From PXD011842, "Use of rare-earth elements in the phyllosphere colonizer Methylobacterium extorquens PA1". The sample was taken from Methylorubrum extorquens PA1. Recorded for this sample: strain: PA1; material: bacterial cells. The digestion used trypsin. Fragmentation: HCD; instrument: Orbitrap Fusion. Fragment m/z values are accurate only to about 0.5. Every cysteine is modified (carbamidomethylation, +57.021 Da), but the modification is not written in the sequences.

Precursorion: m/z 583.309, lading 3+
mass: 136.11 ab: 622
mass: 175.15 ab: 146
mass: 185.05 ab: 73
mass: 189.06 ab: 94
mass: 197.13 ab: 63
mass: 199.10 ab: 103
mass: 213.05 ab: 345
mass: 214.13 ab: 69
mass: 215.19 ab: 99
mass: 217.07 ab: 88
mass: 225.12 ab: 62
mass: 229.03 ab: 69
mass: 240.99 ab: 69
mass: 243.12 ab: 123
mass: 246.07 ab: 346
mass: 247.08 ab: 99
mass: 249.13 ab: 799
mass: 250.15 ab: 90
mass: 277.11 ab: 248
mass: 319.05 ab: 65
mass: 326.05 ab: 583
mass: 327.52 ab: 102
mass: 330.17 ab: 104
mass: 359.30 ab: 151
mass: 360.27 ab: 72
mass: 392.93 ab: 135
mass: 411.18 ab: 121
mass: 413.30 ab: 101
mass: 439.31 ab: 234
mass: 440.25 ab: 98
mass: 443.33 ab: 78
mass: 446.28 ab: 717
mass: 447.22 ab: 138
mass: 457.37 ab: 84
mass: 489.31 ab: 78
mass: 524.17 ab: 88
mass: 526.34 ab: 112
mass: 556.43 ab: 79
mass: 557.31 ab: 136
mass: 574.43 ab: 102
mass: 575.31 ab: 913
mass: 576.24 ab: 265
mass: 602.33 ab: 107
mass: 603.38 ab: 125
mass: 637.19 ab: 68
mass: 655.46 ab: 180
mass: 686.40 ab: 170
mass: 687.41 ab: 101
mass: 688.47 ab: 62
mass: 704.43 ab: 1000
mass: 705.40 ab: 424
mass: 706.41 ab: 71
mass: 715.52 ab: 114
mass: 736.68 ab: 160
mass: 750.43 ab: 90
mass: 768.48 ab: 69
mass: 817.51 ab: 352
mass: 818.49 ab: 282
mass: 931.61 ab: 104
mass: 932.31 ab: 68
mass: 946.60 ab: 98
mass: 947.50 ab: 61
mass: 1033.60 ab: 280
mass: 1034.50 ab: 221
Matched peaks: y(1) +R (175.15), y(2) +A (246.07), y(3) +L (359.30), y(4) +S (446.28), y(5) +E (575.31), y(6) +E (704.43), y(7) +L (817.51), y(8) +E (946.60), y(9) +S (1033.60), y(13)^2 (736.68), b(2) +YL (277.11), b(4) +PD (489.31), b(5) +L (602.33), b(6) +L (715.52), b(8) +SE (931.61), y(5)-H2O (557.31), b(7)-H2O^2 (392.93), b(8)-H2O^2 (457.37), a(2) (249.13), y(6)-H2O or b(12)-H2O^2 (686.40), imm. Y (136.11), y(4) 13C (447.22), y(5) 13C (576.24), y(6) 13C (705.40), y(8) 13C (947.50), y(9) 13C (1034.50)
Peptide: YLPDLLSELEESLAR
Certainty: firm, 99%
Close rivals: none close
Mods: none
Formula: C78H126N18O27
Bonds covered: 12 of 14
Organism: Methylorubrum extorquens
Observed mass: 1746.905 Da